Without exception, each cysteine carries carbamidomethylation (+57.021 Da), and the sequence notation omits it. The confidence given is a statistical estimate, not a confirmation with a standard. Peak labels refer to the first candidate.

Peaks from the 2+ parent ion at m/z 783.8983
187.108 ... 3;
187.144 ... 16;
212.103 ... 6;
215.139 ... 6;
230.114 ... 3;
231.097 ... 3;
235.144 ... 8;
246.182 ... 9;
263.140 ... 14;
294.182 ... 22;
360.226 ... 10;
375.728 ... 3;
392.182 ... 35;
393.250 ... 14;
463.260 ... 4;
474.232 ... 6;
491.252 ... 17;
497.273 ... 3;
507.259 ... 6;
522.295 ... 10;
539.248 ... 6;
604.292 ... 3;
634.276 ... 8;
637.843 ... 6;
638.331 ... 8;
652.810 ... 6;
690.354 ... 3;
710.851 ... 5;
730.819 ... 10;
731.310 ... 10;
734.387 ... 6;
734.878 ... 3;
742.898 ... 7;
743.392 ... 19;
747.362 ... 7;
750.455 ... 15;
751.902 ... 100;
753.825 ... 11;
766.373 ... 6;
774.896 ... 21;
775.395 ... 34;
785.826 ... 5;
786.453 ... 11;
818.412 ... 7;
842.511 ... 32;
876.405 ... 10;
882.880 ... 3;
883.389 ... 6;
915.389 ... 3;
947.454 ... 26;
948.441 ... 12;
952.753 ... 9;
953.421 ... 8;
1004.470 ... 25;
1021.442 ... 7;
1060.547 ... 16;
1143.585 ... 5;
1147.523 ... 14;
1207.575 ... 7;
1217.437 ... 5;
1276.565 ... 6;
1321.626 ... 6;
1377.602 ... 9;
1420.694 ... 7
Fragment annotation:
| m/z | ion |
|---|---|
| 246.182 | y2 |
| 360.226 | y3 |
| 474.232 | b7²⁺ |
| 507.259 | y4 |
| 604.292 | b9²⁺ |
| 652.810 | b10-NH3²⁺ |
| 690.354 | b5 |
| 710.851 | b11²⁺ |
| 751.902 | p-CH4SO²⁺ |
| 774.896 | p-H2O²⁺ |
| 775.395 | p-NH3²⁺ |
| 818.412 | b6 |
| 947.454 | b7 |
| 1060.547 | b8 |
| 1143.585 | b9-CH4SO |
| 1207.575 | b9 |
| 1321.626 | b10 |
| 1420.694 | b11 |
Best hit: QLREYQELM[+15.9949]NVK, very high
Formula: C67H111N19O22S; Monoisotopic mass: 1565.7872 Da; Error: -3.3 ppm; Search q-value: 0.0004; Protein match: Keratin, type II cytoskeletal 8 (KRT8, P05787); Protein positions: 370-381

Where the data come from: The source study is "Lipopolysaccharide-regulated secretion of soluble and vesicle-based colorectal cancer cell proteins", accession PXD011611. Taxon: Homo sapiens. Recorded for this sample: health: colorectal cancer. Proteolysis: trypsin. MS instrument: Q Exactive | fragmentation: HCD.